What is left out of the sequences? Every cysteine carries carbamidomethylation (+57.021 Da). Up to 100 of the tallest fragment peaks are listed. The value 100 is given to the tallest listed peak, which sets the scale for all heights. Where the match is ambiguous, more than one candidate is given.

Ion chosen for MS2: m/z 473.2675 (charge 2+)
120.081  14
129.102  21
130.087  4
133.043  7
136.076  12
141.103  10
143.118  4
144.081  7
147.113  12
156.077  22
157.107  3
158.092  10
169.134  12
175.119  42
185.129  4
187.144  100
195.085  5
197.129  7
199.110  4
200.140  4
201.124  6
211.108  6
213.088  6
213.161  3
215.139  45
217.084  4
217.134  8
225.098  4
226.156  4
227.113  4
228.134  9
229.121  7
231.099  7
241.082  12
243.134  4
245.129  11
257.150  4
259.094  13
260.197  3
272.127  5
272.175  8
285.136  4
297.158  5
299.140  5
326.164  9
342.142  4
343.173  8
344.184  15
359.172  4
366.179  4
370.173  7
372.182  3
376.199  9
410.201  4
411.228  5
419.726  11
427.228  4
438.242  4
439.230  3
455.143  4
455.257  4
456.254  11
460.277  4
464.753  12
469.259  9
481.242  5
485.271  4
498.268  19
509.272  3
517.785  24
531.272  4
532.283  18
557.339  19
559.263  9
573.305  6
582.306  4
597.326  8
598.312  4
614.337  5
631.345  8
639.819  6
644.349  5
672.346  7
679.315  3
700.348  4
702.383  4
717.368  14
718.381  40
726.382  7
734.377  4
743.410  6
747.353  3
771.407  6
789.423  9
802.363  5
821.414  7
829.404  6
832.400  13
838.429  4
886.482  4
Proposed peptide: RSWELVR
Assignment confidence: good, 90%
Calculated mass: 944.5192 Da | Explained intensity: 12% | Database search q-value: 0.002 | Protein match: Proline dehydrogenase 1, mitochondrial (Prodh, Q9WU79) | Observed mass: 944.520 Da | Stretches of unproven order: W3-E4
Assigned peaks: y1 175.119, precursor-NH3++ 464.753, y1-NH3 158.092, b4 559.263, y6 789.423, b5 672.346, b6 771.407, a5 644.349, y5 702.383, b2-NH3 227.113, y1-H2O 157.107

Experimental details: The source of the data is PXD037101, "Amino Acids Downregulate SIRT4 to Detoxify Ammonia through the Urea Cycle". The sample is from Mus musculus. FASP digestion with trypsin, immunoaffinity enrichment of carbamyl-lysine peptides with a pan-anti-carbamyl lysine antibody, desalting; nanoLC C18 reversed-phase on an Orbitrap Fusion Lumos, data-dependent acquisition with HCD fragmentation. Recorded for this sample: material: liver; extract: carbamyl-lysine peptide immunoenrichment. Enzyme: trypsin. Instrument: Orbitrap Fusion Lumos, HCD.